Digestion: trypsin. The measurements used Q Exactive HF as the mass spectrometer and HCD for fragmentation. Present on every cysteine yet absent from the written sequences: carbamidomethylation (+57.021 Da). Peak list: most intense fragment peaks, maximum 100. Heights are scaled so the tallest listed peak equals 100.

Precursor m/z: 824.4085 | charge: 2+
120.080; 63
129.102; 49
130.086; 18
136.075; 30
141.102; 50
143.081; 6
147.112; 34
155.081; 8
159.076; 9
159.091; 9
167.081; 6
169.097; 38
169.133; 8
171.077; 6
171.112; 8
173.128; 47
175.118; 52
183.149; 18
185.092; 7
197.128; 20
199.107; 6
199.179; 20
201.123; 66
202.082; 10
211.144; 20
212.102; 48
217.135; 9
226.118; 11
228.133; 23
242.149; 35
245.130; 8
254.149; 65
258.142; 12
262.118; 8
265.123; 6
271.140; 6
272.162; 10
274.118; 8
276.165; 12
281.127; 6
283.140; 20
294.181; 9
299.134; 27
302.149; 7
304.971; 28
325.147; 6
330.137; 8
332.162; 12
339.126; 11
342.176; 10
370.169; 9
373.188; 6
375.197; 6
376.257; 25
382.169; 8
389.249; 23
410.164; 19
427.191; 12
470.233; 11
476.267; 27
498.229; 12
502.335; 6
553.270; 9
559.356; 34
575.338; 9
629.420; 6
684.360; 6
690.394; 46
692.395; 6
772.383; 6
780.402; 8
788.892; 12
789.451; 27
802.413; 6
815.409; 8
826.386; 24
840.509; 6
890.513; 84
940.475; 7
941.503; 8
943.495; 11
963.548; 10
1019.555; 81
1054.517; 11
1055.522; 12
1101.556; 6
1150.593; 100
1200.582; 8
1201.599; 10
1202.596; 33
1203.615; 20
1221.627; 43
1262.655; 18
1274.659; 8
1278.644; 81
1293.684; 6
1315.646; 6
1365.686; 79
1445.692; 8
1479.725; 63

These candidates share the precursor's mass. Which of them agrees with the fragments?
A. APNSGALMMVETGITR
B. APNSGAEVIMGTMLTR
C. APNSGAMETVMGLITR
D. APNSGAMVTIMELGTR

Choice C, APNSGAMETVMGLITR. b and y ion matches: 14 for A, 14 for B, 19 for C and 15 for D.

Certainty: near certain, 99%
Fragment matches: 175.12 y1 | 276.17 y2 | 389.25 y3 | 502.34 y4 | 559.36 y5 | 690.39 y6 | 890.51 y8 | 1019.56 y9 | 1150.59 y10 | 1221.63 y11 | 1278.64 y12 | 1365.69 y13 | 1479.73 y14 | 788.89 y15^2 | 169.10 b2 | 283.14 b3 | 370.17 b4 | 427.19 b5 | 498.23 b6 | 1203.62 y11-H2O | 410.16 b5-NH3 | 141.10 a2 | 342.18 a4 | 470.23 a6 | 815.41 precursor-H2O^2 | 171.11 int(GL) | 173.13 int(TV-CO) | 201.12 int(TV) | 202.08 int(NS) | 212.10 int(PN) | 299.13 int(PNS) | 332.16 int(TVM)